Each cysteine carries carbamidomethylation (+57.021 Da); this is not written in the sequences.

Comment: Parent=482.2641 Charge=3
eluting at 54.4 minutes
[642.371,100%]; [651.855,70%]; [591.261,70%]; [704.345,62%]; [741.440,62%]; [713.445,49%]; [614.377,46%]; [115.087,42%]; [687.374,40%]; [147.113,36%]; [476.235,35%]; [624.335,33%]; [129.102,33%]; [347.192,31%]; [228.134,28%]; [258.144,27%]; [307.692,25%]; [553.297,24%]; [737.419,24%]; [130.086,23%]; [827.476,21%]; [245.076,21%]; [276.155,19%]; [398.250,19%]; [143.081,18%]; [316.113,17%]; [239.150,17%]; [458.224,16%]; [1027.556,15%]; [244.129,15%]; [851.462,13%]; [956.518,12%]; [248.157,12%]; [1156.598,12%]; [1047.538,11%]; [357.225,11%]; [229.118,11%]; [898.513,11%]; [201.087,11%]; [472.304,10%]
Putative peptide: AAVRPFVLDEAEK (99%)
Modified residues: none
Chemical formula: C65H105N17O20
Calculated mass: 1443.7722 Da
Error: -1.2 ppm
Bonds covered: 11 of 12
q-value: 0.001
Taxon: Segatella baroniae
Observed mass: 1443.770 Da
Cleavage: one end was not made by the enzyme
Peaks accounted for:
[642.371,100%] <b6+>; [651.855,70%] <y11++>; [591.261,70%] <y5+>; [704.345,62%] <y6+>; [741.440,62%] <b7+>; [713.445,49%] <a7+>; [614.377,46%] <a6+>; [115.087,42%] <a2+>; [687.374,40%] <y12++>; [147.113,36%] <y1+>; [476.235,35%] <y4+>; [624.335,33%] <unassigned>; [129.102,33%] <y1-H2O+>; [347.192,31%] <y3+>; [228.134,28%] <unassigned>; [258.144,27%] <y2-H2O+>; [307.692,25%] <unassigned>; [553.297,24%] <unassigned>; [737.419,24%] <unassigned>; [130.086,23%] <y1-NH3+>; [827.476,21%] <unassigned>; [245.076,21%] <int DE>; [276.155,19%] <y2+>; [398.250,19%] <b4+>; [143.081,18%] <b2+>; [316.113,17%] <int DEA>; [239.150,17%] <b5-H2O++>; [458.224,16%] <y4-H2O+>; [1027.556,15%] <unassigned>; [244.129,15%] <unassigned>; [851.462,13%] <unassigned>; [956.518,12%] <unassigned>; [248.157,12%] <b5++>; [1156.598,12%] <unassigned>; [1047.538,11%] <y9+>; [357.225,11%] <unassigned>; [229.118,11%] <int LD>; [898.513,11%] <unassigned>; [201.087,11%] <int EA>; [472.304,10%] <unassigned>

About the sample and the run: Species sampled: Segatella baroniae B14. Sample conditions: strain: B14; material: cells; medium: M2-B. The digestion used trypsin. MS/MS on Q Exactive HF, fragmentation by HCD.